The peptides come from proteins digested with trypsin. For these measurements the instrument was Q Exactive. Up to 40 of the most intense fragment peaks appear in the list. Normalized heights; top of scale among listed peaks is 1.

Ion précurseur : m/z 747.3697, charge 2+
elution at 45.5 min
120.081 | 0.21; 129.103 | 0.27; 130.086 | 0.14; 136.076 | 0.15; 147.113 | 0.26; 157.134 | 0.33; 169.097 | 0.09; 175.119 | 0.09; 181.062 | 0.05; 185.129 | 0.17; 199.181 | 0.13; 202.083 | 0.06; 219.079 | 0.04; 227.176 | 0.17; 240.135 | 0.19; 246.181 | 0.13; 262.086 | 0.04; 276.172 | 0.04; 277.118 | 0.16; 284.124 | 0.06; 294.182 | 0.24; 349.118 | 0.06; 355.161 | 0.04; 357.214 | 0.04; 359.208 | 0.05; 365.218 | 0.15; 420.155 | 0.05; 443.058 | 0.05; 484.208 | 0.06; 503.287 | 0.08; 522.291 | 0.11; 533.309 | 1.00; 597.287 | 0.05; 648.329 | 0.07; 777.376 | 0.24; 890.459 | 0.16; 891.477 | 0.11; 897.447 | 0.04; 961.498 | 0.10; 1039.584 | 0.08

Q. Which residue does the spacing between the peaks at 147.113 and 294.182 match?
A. The match is phenylalanine (F): gap 147.069, residue mass 147.068.

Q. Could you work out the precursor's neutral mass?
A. 1492.725 Da, where the mass equals 2 times (m/z − 1.00728).

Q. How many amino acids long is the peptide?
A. The peptide has 14 residues.

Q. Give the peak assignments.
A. 147.11 (y1) | 294.18 (y2) | 365.22 (y3) | 533.31 (y5) | 648.33 (y6) | 777.38 (y7) | 890.46 (y8) | 961.50 (y9) | 185.13 (b2) | 129.10 (y1-H2O) | 130.09 (y1-NH3) | 276.17 (y2-H2O) | 157.13 (a2) | 169.10 (PA internal) | 202.08 (SN internal) | 219.08 (M(+15.99)A internal) | 240.14 (PAA internal) | 262.09 (NM(+15.99) internal) | 284.12 (DPA internal) | 349.12 (SNM(+15.99) internal) | 355.16 (DPAA internal) | 420.16 (SNM(+15.99)A internal) | 120.08 (F immonium)

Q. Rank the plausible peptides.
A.
1) ALSNM(+15.99)AIEDPAAFK: near certain